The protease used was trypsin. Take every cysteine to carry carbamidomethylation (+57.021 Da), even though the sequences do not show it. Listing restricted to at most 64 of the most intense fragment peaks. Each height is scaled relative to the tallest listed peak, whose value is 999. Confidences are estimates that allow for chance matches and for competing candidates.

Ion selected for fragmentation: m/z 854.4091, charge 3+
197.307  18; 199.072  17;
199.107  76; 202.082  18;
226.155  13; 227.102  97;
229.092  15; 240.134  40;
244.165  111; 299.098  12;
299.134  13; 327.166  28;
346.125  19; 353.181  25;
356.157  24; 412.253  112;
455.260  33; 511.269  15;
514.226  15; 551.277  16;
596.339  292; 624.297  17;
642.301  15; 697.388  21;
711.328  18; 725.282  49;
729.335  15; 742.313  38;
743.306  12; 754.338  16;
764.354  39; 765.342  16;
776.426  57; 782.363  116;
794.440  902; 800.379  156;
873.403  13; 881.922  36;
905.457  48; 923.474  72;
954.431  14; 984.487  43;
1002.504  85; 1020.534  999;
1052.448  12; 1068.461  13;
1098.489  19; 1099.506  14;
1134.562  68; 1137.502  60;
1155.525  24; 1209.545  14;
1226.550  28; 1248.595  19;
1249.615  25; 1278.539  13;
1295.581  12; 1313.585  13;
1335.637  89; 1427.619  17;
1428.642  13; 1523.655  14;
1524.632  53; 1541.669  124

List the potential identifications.
  ESEKPASAPSNGASNNPEPTPSPAPK: 0.99

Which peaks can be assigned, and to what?
199.072 b2-18, 199.107 int. PT, 202.082 int. SN, 226.155 y2-18, 227.102 int. PE, 229.092 int. NN, 244.165 y2, 299.134 int. PSN, 327.166 int. PASA, 346.125 b3, 353.181 int. PSPA, 412.253 y4, 551.277 int. PTPSPA, 596.339 y6, 624.297 b6-18, 642.301 b6, 697.388 y7, 711.328 b7-18, 729.335 b7, 776.426 y8-18, 782.363 b8-18, 794.440 y8, 800.379 b8, 905.457 y9-18, 923.474 y9, 1002.504 y10-18, 1020.534 y10, 1098.489 b11, 1134.562 y11, 1137.502 b12-18, 1155.525 b12, 1209.545 b13-17, 1226.550 b13, 1248.595 y12, 1295.581 b14-18, 1313.585 b14, 1335.637 y13, 1427.619 b15, 1523.655 b16-18, 1524.632 b16-17, 1541.669 b16

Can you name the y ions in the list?
y2, y4, y6, y7, y8, y9, y10, y11, y12 and y13.

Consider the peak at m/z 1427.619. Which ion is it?
For m/z 1427.619, the assignment is b15: the first 15 residues (ESEKPASAPSNGASN), charge 1+.